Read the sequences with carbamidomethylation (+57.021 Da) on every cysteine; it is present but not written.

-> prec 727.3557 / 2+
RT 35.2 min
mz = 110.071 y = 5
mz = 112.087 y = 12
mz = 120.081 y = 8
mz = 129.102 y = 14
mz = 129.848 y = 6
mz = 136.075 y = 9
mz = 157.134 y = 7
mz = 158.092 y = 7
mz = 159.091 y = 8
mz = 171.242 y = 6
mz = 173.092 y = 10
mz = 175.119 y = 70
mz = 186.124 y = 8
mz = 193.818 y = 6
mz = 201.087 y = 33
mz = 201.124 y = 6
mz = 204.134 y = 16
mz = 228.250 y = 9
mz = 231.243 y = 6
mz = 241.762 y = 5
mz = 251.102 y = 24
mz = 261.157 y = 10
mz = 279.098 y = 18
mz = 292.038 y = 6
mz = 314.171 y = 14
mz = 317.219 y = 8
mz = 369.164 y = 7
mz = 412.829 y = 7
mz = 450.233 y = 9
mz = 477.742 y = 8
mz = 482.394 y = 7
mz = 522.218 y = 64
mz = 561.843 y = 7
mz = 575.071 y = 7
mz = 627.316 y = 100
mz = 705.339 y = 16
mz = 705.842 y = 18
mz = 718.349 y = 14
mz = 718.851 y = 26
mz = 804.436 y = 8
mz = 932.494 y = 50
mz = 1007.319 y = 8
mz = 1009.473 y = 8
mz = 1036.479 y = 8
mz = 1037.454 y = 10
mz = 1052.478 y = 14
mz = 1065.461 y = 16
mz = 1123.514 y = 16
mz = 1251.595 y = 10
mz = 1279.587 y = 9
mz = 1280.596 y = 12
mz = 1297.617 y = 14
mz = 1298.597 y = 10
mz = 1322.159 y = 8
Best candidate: AELADQAASWLTR and a sodium ion in place of a proton (+21.982 Da), position not fixed by the fragments - 0.90
Precursor neutral mass: 1452.697 Da
Interpreted peaks:
ion	m/z
y_11²⁺	627.316
y_1	175.119
b_5	522.218
y_8	932.494
b_2	201.087
b_10	1065.461
y_10-NH3	1123.514
p-H2O²⁺	718.349
y_9-NH3	1052.478
b_3	314.171
Imm-R-NH3	112.087
b_12 isotope	1280.596
a_12	1251.595
a_2	173.092
b_12	1279.587
Imm-W	159.091
y_7	804.436
y_1-NH3	158.092

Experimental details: Digestion protease: trypsin. Acquired on Q Exactive.